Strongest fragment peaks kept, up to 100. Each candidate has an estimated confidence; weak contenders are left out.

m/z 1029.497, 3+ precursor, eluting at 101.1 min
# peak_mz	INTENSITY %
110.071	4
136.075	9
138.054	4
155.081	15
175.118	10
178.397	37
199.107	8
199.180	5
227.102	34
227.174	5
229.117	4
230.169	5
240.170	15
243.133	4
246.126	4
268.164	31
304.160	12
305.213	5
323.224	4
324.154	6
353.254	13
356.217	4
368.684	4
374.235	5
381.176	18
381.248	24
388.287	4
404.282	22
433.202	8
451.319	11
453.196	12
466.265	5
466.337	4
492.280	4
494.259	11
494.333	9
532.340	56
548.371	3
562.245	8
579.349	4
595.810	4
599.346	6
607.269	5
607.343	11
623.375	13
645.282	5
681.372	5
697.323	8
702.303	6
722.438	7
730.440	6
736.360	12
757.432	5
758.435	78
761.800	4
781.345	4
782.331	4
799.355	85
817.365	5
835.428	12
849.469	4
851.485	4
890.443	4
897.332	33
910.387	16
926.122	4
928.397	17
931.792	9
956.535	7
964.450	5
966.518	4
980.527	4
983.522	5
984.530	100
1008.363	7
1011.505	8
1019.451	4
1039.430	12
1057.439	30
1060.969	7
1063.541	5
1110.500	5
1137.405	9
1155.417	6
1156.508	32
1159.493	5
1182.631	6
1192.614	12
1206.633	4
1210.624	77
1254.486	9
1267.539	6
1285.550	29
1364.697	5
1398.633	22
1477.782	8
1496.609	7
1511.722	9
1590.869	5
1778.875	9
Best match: (+304.21)-VQPEPEPEPGLLLEVEEPGT(+79.97)EEER [0.99]
PTMs: a TMTpro tag on the N-terminus and phosphorylation on T20
Calculated monoisotopic mass: 3085.4705 Da
Bond coverage: 15 of 23
Organism: Homo sapiens
Measured neutral mass: 3085.469 Da
Ions assigned:
m/z 175.118: y1
m/z 304.160: y2
m/z 433.202: y3
m/z 562.245: y4
m/z 897.332: y7
m/z 1155.417: y9
m/z 1254.486: y10
m/z 1496.609: y12
m/z 404.282: b1
m/z 532.340: b2
m/z 758.435: b4
m/z 984.530: b6
m/z 1210.624: b8
m/z 1364.697: b10
m/z 1477.782: b11
m/z 1590.869: b12
m/z 645.282: y5-98
m/z 702.303: y6-98
m/z 799.355: y7-98
m/z 928.397: y8-98
m/z 1008.363: y8-18
m/z 1057.439: y9-98
m/z 1137.405: y9-18
m/z 1156.508: y10-98
m/z 1285.550: y11-98
m/z 1398.633: y12-98
m/z 1511.722: y13-98
m/z 1778.875: y16-98
m/z 966.518: b6-18
m/z 1192.614: b8-18
m/z 730.440: a4
m/z 956.535: a6
m/z 1182.631: a8
m/z 155.081: internal-PG
m/z 199.107: internal-PE-28
m/z 199.180: internal-LL-28
m/z 227.102: internal-PE
m/z 227.174: internal-LL
m/z 229.117: internal-EV
m/z 243.133: internal-LE
m/z 268.164: internal-PGL
m/z 324.154: internal-PEP
m/z 356.217: internal-LLE
m/z 381.176: internal-PEPG
m/z 381.248: internal-PGLL
m/z 453.196: internal-PEPE
m/z 494.259: internal-PEPGL
m/z 494.333: internal-PGLLL
m/z 607.269: internal-PEPEPG
m/z 607.343: internal-PEPGLL
m/z 623.375: internal-PGLLLE
m/z 305.213: whole tag

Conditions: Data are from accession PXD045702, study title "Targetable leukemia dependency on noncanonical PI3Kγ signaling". This sample is of Homo sapiens origin. Sample details: extract: phosphopeptide enrichment (Fe-NTA). The peptides result from digestion with trypsin. The peptide ions were fragmented by HCD; the mass spectrometer was Orbitrap Fusion Lumos.